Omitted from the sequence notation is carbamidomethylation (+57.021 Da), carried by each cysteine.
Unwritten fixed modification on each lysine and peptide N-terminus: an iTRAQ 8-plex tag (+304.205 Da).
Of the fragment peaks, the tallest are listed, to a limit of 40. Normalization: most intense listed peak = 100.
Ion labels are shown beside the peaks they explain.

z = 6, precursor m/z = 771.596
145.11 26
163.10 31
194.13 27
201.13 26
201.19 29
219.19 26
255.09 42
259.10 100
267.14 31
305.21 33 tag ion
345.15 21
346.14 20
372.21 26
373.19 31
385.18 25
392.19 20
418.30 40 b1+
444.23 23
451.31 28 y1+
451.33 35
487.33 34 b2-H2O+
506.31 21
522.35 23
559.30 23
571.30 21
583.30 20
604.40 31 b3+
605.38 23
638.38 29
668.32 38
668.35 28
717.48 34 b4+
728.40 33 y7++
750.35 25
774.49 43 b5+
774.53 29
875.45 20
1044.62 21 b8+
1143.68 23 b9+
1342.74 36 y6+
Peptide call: ISVIGVGNVGMAIAQTILTQDLTDELVLIDNKDDK
Probability correct: 60%

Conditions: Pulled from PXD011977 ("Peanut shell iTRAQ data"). The origin of the sample is Arachis hypogaea. Recorded for this sample: run type: fraction series; material: shell; extract: high-pH reversed-phase peptide fraction; itraq channels: mixed treatment conditions. The enzyme used for digestion was trypsin. Instrument used: TripleTOF 5600.